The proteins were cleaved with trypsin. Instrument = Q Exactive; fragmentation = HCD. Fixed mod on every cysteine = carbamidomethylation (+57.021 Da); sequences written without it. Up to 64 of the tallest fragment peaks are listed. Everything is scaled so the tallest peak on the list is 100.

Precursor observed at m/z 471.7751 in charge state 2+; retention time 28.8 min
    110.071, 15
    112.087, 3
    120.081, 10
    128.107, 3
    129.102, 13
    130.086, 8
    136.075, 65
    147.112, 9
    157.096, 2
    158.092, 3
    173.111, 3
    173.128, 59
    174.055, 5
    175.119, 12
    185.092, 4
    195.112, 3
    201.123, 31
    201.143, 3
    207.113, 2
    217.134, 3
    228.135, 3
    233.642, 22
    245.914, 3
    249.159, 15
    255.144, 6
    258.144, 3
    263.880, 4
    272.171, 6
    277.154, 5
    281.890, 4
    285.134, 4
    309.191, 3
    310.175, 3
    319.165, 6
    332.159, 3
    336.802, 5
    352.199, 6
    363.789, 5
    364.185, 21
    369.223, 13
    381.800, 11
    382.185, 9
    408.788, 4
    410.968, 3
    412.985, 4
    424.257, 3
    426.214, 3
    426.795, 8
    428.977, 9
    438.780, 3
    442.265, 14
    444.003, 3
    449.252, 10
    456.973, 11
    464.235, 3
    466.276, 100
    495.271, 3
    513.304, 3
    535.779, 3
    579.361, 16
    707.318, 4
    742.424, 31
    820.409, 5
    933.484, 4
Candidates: {"SIYLPPPR": "99%"}
Calculated mass: 941.5335 Da
Intensity explained: 64%
Cleavages seen: 6 of 7
Measured neutral mass: 941.536 Da
Specificity: one end was not made by the enzyme
Stretches of unproven order: S1-I2
Ions assigned: imm(R-NH3) = 112.09 | imm(Y) = 136.08 | y1-NH3 = 158.09 | a2 = 173.13 | y1 = 175.12 | int PP = 195.11 | b2 = 201.12 | y4++ = 233.64 | int IY-CO = 249.16 | y2-NH3 = 255.14 | y2 = 272.17 | int IY = 277.15 | y3-NH3 = 352.20 | b3 = 364.19 | y3 = 369.22 | y4-NH3 = 449.25 | y4 = 466.28 | y5 = 579.36 | y6 = 742.42